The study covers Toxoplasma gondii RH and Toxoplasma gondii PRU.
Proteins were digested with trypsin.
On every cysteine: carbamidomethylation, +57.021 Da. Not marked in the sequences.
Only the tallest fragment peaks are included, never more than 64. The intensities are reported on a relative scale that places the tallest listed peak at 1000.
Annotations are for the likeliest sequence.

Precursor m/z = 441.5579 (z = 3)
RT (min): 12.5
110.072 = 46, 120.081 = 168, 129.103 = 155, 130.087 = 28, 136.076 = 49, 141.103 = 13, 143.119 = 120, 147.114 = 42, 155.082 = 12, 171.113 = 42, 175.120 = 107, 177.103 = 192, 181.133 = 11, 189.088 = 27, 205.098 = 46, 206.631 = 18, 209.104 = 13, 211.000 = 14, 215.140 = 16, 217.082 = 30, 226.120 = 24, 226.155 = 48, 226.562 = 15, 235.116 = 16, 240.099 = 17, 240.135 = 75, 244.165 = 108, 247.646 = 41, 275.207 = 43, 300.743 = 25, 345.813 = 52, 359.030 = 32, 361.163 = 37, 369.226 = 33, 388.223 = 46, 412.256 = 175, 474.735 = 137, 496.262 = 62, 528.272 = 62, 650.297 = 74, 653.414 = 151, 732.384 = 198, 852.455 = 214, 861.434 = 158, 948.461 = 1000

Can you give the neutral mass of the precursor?
Computed: 1321.652 Da. Method: (m/z − 1.00728) × 3.

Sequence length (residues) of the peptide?
A total of 12 residues.

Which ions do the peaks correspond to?
- imm. F, 120.081
- y1-H2O, 129.103
- y1-NH3, 130.087
- GL-CO internal, 143.119
- y1, 147.114
- GL internal, 171.113
- a2, 177.103
- SE-CO internal, 189.088
- b2, 205.098
- SE internal, 217.082
- y2, 275.207
- y8++, 474.735
- y6, 732.384
- y7, 861.434
- y8, 948.461

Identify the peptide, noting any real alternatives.
GFGLSEEQAEKK
How sure: confident, 99%

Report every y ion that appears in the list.
y1, y2, y6, y7 and y8.